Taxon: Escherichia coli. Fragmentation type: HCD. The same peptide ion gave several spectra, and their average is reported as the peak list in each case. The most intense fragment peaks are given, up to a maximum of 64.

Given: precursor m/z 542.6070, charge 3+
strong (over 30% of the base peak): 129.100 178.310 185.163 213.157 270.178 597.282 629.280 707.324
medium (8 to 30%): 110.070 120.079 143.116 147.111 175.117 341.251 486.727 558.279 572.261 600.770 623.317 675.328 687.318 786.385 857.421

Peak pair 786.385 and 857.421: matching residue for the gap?
The distance between the peaks is 71.036, which fits the residue mass of alanine (A), 71.037.

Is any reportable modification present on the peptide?
The answer is yes: deamidation on N10 and oxidation on M15.

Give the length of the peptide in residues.
Residue count: 17.

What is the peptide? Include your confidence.
VIGVGGGGGN[Deamidated]AVEHM[Oxidation]VR
How sure: 0.99
Other possibilities: none

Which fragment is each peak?
110.070 [immonium H], 175.117 [y1], 185.163 [a2], 213.157 [b2], 270.178 [b3], 486.727 [y8++], 558.279 [y4], 572.261 [y11++], 597.282 [y13-CH4SO++], 600.770 [y12++], 623.317 [y5-CH4SO], 629.280 [y13++], 675.328 [y15-CH4SO++], 687.318 [y5], 707.324 [y15++], 786.385 [y6], 857.421 [y7]

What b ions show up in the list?
b2 and b3.

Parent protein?
Cell division protein FtsZ (ftsZ, P0A9A6), residues 15 to 31.

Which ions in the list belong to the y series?
y1, y4, y5, y6, y7, y8, y11, y12, y13 and y15.